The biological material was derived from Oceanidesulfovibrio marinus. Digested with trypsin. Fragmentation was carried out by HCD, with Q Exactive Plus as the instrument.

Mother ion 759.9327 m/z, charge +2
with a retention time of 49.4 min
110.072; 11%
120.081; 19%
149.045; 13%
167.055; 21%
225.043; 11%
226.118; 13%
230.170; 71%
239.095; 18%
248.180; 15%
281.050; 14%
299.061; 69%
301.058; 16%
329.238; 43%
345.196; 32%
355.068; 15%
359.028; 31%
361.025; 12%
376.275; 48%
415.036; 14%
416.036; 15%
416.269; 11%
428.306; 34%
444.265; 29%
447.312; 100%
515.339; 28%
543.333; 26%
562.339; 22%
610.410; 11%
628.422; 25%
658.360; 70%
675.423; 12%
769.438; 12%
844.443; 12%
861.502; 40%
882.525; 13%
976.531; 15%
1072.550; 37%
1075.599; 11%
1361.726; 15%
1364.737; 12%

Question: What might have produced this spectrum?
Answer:
1. (tmt)-DVVN(deam)WLDAK(tmt), 99%

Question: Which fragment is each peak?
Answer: 230.170 = cleaved tag | 345.196 = b1 | 376.275 = y1 | 416.269 = a2 | 444.265 = b2 | 447.312 = y2 | 515.339 = a3 | 543.333 = b3 | 562.339 = y3 | 658.360 = b4 | 675.423 = y4 | 844.443 = b5 | 861.502 = y5 | 976.531 = y6 | 1072.550 = b7 | 1075.599 = y7

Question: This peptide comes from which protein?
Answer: Phosphate acetyltransferase (E8L03_10970, A0ABX6NIH9), residues 219 to 227; the same sequence is also encoded elsewhere (other genes: 1).

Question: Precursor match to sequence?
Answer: Referenced to the computed m/z of 759.9320, the error is +0.9 ppm.

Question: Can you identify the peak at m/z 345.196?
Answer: The peak at m/z 345.196 is the ion b1, which here means the first residue (D), charge 1+.